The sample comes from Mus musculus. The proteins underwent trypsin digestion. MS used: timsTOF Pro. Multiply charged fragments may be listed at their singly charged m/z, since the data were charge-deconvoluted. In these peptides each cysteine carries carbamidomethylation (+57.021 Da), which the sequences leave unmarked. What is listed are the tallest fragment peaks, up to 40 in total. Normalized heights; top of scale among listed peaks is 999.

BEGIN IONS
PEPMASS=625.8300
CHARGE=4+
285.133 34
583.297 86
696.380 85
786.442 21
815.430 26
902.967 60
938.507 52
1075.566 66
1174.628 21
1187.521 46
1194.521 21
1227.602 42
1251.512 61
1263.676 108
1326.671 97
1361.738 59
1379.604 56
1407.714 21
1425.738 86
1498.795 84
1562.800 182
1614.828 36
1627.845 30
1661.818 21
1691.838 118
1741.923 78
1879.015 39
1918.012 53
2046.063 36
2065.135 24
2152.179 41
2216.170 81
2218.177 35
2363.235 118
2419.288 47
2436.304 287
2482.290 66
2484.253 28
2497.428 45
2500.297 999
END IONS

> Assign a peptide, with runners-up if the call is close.
HFGLQILEHVVKFRWNSM[Oxidation]SR, high, 99%

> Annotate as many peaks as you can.
285.133 (b2) | 583.297 (b5) | 696.380 (b6) | 902.967 (y14^2) | 938.507 (b8) | 1075.566 (b9) | 1174.628 (b10) | 1227.602 (y9) | 1326.671 (y10) | 1361.738 (y11-64) | 1425.738 (y11) | 1498.795 (y12-64) | 1562.800 (y12) | 1627.845 (y13-64) | 1691.838 (y13) | 1918.012 (y15) | 2046.063 (y16) | 2152.179 (y18-64) | 2216.170 (y18) | 2363.235 (y19) | 2500.297 (prec)